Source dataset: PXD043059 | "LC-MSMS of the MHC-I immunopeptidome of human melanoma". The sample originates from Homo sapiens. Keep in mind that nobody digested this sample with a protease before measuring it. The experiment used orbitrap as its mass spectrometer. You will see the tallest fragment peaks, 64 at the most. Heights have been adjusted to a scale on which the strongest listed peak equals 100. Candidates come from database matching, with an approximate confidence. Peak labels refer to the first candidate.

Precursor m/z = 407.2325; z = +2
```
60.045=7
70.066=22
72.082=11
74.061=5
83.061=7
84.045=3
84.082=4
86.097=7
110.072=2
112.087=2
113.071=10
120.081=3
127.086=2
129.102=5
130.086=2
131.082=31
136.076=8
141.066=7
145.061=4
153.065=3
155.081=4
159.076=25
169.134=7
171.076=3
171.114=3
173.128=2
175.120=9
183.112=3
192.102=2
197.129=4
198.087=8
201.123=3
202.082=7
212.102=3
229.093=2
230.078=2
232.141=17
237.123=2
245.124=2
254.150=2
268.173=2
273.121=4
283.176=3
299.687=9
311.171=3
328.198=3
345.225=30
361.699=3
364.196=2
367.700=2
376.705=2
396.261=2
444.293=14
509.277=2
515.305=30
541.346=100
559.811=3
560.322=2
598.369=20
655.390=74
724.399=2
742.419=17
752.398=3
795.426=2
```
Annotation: 175.12 [y(1)], 232.14 [y(2)], 345.23 [y(3)], 444.29 [y(4)], 541.35 [y(5)], 598.37 [y(6)], 299.69 [y(6)^2], 655.39 [y(7)], 328.20 [y(7)^2], 742.42 [y(8)], 159.08 [b(2)], 273.12 [b(4)], 141.07 [b(2)-H2O], 198.09 [b(3)-H2O], 131.08 [a(2)], 245.12 [a(4)], 127.09 [GP-CO internal], 145.06 [SG internal], 155.08 [GP internal], 169.13 [PV-CO internal], 171.11 [LG internal], 197.13 [PV internal], 202.08 [SGG internal], 212.10 [GGP internal], 254.15 [GPV internal], 311.17 [GGPV internal], 60.05 [imm(S)], 70.07 [imm(P)], 72.08 [imm(V)], 86.10 [imm(L/I)], 112.09 [imm(R-NH3)]
Best candidate: ASGGPVLGR
Conf.: high
Mods: none
Molecular formula: C34H60N12O11
Monoisotopic mass: 812.4505 Da
Precursor error: -0.0 ppm
Share of listed intensity explained: 78%
Bonds covered: 8 of 8
Organism: Homo sapiens
Precursor neutral mass: 812.450 Da
Order taken from the database: none